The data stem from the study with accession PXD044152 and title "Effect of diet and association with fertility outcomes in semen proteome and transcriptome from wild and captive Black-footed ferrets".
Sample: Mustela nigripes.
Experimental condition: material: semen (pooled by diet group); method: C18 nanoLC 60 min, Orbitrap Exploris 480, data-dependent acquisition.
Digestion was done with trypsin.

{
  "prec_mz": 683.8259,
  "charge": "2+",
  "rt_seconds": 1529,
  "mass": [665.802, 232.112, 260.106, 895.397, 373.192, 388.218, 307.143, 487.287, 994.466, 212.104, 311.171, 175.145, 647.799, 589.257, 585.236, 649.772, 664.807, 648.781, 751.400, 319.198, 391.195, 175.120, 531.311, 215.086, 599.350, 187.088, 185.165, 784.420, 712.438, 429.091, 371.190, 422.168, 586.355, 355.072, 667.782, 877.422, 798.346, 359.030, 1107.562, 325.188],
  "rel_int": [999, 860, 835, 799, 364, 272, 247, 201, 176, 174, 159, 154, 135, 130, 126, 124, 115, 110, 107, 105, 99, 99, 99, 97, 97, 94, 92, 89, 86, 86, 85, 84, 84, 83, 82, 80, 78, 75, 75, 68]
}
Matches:
* C[Carbamidomethyl]VIVPNVYDC[Carbamidomethyl]K [99%]
Error: -3.5 ppm; Cleavages seen: 7 of 10; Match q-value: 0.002; Precursor neutral mass: 1365.637 Da; Peptide ends: one end was not made by the enzyme
Marked peaks: 232.112: a2 | 260.106: b2 | 895.397: y7 | 373.192: b3 | 307.143: y2 | 994.466: y8 | 212.104: int(PN) | 311.171: int(VPN) | 585.236: y4 | 422.168: y3 | 798.346: y6 | 1107.562: y9